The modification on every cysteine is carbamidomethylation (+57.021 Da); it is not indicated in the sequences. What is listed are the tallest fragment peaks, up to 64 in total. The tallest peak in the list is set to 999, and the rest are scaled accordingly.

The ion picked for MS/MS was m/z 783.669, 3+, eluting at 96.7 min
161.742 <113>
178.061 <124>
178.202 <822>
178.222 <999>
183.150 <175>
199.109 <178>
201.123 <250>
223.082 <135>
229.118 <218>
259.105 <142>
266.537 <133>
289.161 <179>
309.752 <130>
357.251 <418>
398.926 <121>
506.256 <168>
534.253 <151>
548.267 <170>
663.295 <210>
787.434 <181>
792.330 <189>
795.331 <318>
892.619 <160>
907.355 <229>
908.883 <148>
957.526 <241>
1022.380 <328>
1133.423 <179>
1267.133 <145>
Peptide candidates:
* DLTGFPEPLNDQDDEDCVNR, fairly confident
Modifications: only the fixed ones; Molecular formula: C96H145N27O40S; Share of listed intensity explained: 35%; Backbone bonds with an ion: 9 of 19; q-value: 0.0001; Measured neutral mass: 2347.985 Da; Order not shown by the fragments: D1-L2, T3-F5, P6-E7, P8-Q12, C17-V18, N19-R20
Ion assignments: 1022.38 y(8) | 795.33 y(13)²⁺ | 201.12 a(2) | 907.36 y(7) | 229.12 b(2) | 663.30 y(5) | 792.33 y(6) | 289.16 y(2) | 1133.42 y(9)-NH3 | 548.27 y(4) | 534.25 b(5)

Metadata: This sample is of Macaca mulatta origin. Sample details: material: depleted plasma; health: cortical injury of primary motor cortex; time: 14 days after injury (before second infusion). Peptides were generated by digestion with trypsin. The peptide ions were fragmented by HCD; the mass spectrometer was Orbitrap Fusion Lumos.